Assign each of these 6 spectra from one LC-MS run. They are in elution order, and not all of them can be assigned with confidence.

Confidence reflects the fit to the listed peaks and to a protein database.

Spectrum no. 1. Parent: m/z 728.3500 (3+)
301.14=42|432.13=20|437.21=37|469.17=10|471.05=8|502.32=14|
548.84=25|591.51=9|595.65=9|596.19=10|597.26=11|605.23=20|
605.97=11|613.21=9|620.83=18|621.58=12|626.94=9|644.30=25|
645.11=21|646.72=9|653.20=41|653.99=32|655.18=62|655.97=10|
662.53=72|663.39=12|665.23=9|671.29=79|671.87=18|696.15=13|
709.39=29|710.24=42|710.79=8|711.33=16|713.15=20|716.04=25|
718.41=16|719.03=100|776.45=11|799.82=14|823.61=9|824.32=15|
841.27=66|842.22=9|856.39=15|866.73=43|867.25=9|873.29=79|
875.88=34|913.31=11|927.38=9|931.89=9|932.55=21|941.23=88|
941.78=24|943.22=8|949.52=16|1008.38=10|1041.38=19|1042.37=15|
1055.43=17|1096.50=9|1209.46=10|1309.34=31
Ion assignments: 301.14 y3+ | 432.13 y4+ | 719.03 y7+ | 873.29 y9+ | 437.21 y9++ | 671.29 y13++ | 799.82 y15++ | 856.39 y16++ | 949.52 y18++ | 471.05 b5+ | 713.15 b7+ | 841.27 b8+ | 591.51 b11++ | 1309.34 b12+ | 655.18 b12++ | 875.88 b17++ | 941.23 b18++ | 696.15 b7-NH3+ | 824.32 b8-NH3+ | 866.73 b17-H2O++ | 842.22 b8+ iso1
Proposed peptide: NGLGEIEQPENQPGSSIMPGK isolated at M+1
Assignment confidence: probable
Theoretical neutral mass: 2181.0372 Da | Species: Halobacterium salinarum

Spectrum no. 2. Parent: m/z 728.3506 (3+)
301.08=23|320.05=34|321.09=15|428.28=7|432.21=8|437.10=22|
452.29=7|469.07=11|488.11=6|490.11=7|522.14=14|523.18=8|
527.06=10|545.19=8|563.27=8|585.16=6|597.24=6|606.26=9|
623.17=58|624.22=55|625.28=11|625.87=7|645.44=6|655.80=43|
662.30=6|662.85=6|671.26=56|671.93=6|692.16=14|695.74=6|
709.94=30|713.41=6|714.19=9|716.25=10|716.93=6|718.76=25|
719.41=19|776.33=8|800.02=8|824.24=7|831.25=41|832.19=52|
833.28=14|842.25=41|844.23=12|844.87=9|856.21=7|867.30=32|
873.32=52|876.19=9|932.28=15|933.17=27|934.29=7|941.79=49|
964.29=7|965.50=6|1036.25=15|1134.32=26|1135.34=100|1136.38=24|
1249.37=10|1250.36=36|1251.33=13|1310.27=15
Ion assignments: 301.08 y3+ | 432.21 y4+ | 545.19 y5+ | 719.41 y7+ | 776.33 y8+ | 873.32 y9+ | 437.10 y9++ | 623.17 y12++ | 671.26 y13++ | 800.02 y15++ | 585.16 b6+ | 714.19 b7+ | 842.25 b8+ | 655.80 b12++ | 876.19 b17++ | 941.79 b18++ | 662.30 y13-H2O++ | 824.24 b8-H2O+ | 867.30 b17-H2O++
Proposed peptide: N(deam)GLGEIEQPENQPGSSIMPGK
Assignment confidence: probable
Theoretical neutral mass: 2182.0212 Da | Species: Halobacterium salinarum

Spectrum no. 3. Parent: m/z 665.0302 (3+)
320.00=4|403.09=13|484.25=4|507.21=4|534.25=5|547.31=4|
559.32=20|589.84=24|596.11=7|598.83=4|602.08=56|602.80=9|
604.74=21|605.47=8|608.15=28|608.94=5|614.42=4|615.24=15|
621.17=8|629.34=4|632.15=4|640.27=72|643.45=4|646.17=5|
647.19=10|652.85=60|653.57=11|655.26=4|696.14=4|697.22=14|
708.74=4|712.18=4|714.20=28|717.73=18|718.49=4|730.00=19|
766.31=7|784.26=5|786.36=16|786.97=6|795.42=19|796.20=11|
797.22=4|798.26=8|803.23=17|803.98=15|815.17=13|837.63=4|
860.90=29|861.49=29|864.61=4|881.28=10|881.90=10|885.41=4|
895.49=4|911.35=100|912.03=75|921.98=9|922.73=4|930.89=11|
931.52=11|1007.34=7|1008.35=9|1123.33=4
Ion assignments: 559.32 y5+ | 885.41 y8+ | 589.84 y11++ | 640.27 y12++ | 615.24 b6+ | 714.20 b7+ | 815.17 b8+ | 912.03 b9+ | 717.73 b14++ | 766.31 b15++ | 655.26 y6-NH3+ | 696.14 b7-H2O+ | 697.22 b7-NH3+ | 798.26 b8-NH3+ | 602.80 b12-H2O++
Proposed peptide: DLNSQGVTPPVNVLPSLSR
Assignment confidence: favoured

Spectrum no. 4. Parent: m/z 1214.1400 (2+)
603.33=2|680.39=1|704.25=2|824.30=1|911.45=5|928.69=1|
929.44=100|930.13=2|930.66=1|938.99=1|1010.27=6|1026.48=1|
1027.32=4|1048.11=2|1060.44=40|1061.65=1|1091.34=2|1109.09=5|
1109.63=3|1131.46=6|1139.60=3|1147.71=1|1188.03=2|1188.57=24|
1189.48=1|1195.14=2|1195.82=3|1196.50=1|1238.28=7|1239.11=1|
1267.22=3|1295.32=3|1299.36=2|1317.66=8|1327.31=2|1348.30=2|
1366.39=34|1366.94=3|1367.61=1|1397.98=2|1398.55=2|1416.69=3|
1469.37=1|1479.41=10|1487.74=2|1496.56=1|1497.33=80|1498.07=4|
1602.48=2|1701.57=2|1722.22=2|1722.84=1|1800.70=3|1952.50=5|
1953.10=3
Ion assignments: 929.44 y8+ | 1060.44 y9+ | 1131.46 y10+ | 1188.57 y11+ | 1317.66 y12+ | 1416.69 y13+ | 1487.74 y14+ | 1602.48 y15+ | 1800.70 y17+ | 1010.27 b11+ | 1109.63 b12+ | 1366.39 b15+ | 1497.33 b16+ | 1953.10 b20+ | 1479.41 b16-H2O+ | 1189.48 y11+ iso1
Proposed peptide: AVDGALVVVDAVEGAMPQTETVVR isolated at M+1
Assignment confidence: secure
Theoretical neutral mass: 2425.2523 Da | Species: Halobacterium salinarum

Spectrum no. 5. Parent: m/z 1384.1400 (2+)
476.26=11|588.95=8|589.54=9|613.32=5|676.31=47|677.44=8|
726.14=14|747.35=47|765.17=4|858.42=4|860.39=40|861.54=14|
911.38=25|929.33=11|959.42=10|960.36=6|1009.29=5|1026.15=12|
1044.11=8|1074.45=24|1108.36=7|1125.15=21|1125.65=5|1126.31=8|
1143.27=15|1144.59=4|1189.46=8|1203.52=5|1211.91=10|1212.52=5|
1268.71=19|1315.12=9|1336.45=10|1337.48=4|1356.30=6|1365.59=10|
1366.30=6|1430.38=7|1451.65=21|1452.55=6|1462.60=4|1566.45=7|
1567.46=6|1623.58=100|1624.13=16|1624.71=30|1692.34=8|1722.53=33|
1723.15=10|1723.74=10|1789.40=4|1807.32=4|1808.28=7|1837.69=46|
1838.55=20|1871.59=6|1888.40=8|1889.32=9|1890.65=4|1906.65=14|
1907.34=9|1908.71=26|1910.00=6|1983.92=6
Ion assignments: 476.26 y4+ | 588.95 y5+ | 676.31 y6+ | 747.35 y7+ | 860.39 y8+ | 959.42 y9+ | 1074.45 y10+ | 1189.46 y11+ | 1336.45 y12+ | 1451.65 y13+ | 1566.45 y14+ | 1623.58 y15+ | 1722.53 y16+ | 1837.69 y17+ | 1908.71 y18+ | 1211.91 y23++ | 1268.71 y24++ | 858.42 b8+ | 929.33 b9+ | 1044.11 b10+ | 1143.27 b11+ | 1430.38 b14+ | 1692.34 b16+ | 1906.65 b18+ | 1890.65 y18-H2O+ | 613.32 b6-H2O+ | 911.38 b9-H2O+ | 1026.15 b10-H2O+ | 1789.40 b17-H2O+ | 726.14 b7-H2O+ or y13++ | 677.44 y6+ iso1 | 861.54 y8+ iso1 | 960.36 y9+ iso1 | 1337.48 y12+ iso1 | 1452.55 y13+ iso1 | 1567.46 y14+ iso1 | 1838.55 y17+ iso1
Proposed peptide: ETLGDDINADVGDDFDDVLASLETAR isolated at M+1
Assignment confidence: secure
Theoretical neutral mass: 2765.2515 Da | Species: Halobacterium salinarum

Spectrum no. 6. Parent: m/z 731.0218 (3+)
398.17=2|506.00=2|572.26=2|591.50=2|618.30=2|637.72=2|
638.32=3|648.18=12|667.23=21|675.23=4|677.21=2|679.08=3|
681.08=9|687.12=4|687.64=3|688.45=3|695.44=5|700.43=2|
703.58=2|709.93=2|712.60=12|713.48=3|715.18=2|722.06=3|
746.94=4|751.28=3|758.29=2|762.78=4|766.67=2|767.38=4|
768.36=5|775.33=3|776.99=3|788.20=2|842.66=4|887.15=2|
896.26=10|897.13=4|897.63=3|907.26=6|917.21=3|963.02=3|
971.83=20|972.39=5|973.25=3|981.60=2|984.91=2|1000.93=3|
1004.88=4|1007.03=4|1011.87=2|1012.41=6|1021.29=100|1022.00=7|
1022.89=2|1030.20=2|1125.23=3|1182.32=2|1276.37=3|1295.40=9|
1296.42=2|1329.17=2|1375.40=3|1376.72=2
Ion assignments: 896.26 y7+ | 667.23 b6+ | 1295.40 b12+ | 648.18 b12++ | 712.60 b13++ | 907.26 b16++ | 971.83 b17++ | 1021.29 b18++ | 751.28 b7-NH3+ | 897.13 y7+ iso1 | 1296.42 b12+ iso1
Proposed peptide: VVNQLLTELDGLEEMEEVM
Assignment confidence: probable
Theoretical neutral mass: 2190.0436 Da | Species: Halobacterium salinarum | Peptide ends: one end was not made by the enzyme

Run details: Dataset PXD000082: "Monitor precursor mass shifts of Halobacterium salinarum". The study covers Halobacterium salinarum and Homo sapiens. The study monitors systematic precursor mass shifts in high-resolution LC-MS/MS proteomics data, using tryptic digests of Halobacterium salinarum NRC-1 lysates, including a gas vesicle-depleted lysate, and human lung adenocarcinoma cell line lysates. This run is a gas vesicle-depleted lysate of H. salinarum NRC-1. Experimental condition: strain: NRC-1; material: gas vesicle-depleted cell lysate; medium: complex Halobacterium medium with trace metals (CM+). The protein sample was treated with trypsin for digestion. Acquisition: CID on LTQ Orbitrap. Fragments were measured at unit resolution, so match them within 0.5 m/z.